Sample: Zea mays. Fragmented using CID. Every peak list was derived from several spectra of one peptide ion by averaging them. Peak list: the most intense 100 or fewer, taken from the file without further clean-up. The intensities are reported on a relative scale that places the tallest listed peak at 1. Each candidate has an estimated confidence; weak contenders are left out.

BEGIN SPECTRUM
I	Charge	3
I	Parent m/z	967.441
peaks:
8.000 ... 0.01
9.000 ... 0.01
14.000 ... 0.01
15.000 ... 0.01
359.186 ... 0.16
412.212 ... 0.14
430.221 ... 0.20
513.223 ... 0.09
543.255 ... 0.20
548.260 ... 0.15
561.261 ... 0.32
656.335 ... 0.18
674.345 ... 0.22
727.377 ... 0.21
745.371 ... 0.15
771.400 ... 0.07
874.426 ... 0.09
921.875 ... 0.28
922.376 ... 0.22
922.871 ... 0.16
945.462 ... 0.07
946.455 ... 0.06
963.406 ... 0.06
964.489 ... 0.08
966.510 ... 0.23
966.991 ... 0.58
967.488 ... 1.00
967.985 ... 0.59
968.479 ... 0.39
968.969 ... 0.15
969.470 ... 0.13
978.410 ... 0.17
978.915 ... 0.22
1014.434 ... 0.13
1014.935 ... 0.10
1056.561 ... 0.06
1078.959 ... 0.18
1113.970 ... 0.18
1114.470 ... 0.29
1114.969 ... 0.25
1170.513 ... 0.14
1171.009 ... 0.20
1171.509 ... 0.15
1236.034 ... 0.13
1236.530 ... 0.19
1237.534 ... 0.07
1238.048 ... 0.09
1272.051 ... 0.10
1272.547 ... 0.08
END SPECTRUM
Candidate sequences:
1. STVAAMLAEALGC(+57.02)SFIEADDYHSEANK (confidence 90%)
Elemental formula: C123H190N32O45S2; Theoretical neutral mass: 2899.3004 Da; Stretches of unproven order: S1-A4, G12-D19, D20-H22, S23-K27
Labelled peaks:
359.19	b4
412.21	b5-H2O
430.22	b5
543.26	b6-H2O
548.26	y5
561.26	b6
656.34	b7-H2O
674.35	b7
727.38	b8-H2O
745.37	b8
874.43	b9
921.88	y16^2+
922.38	y16^2+ isotope
922.87	y16^2+ 2nd isotope
945.46	b10
946.46	b10 isotope
963.41	y8
978.41	y17^2+
978.92	y17^2+ isotope
1113.97	y20^2+
1114.47	y20^2+ isotope
1114.97	y20^2+ 2nd isotope
1170.51	y21^2+
1171.01	y21^2+ isotope
1171.51	y21^2+ 2nd isotope
1236.03	y22^2+
1236.53	y22^2+ isotope